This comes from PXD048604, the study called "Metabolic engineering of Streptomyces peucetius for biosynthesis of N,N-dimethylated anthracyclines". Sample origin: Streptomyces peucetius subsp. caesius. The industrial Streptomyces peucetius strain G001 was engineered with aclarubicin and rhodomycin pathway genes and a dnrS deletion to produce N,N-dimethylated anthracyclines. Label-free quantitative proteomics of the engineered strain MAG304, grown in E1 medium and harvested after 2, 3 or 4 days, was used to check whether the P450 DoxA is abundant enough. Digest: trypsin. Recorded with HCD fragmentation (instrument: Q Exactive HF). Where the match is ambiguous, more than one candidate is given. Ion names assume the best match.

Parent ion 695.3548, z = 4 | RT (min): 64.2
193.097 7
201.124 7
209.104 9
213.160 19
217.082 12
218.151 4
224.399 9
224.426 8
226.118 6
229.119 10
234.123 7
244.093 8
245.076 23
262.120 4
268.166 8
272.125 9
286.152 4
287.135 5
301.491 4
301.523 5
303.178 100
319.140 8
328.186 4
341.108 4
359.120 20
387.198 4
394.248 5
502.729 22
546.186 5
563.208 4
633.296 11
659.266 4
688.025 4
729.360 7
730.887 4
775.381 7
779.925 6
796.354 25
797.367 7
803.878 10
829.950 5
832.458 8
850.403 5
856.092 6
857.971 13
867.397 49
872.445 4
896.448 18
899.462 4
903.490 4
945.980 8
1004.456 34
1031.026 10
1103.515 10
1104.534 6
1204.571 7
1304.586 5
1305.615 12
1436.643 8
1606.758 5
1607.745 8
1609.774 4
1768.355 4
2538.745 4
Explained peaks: internal TV 201.12 | internal HA 209.10 | b(2) 213.16 | internal DE-CO 217.08 | internal LD 229.12 | internal NF-CO 234.12 | internal EN 244.09 | internal DE 245.08 | internal NF 262.12 | y(2)-NH3 286.15 | y(2) 303.18 | internal NFG 319.14 | b(3) 328.19 | internal DEN-H2O 341.11 | internal DEN 359.12 | y(8)++ 502.73 | y(5) 633.30 | y(13)++ 775.38 | y(6) 796.35 | y(14)++ 803.88 | y(22)+++ 856.09 | y(7) 867.40 | y(15)++ 896.45 | y(16)++ 945.98 | y(8) 1004.46 | y(18)++ 1031.03 | y(9) 1103.52 | y(10) 1204.57 | y(11) 1305.62 | y(12) 1436.64 | y(14) 1606.76
Best hit: VLDENFGIVK(+57.02)GLMTTVHAYTNDQR (prob. 90%)
Mods: carbamidomethylation on K10; Chemical formula: C121H192N34O39S; Precursor mass error: +3.4 ppm; Backbone bonds with an ion: 16 of 23; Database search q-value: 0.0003; Organism: Streptomyces peucetius; Precursor neutral mass: 2777.390 Da; Order taken from the database: V1-L2, E4-F6, G7-I8, T20-D22, Q23-R24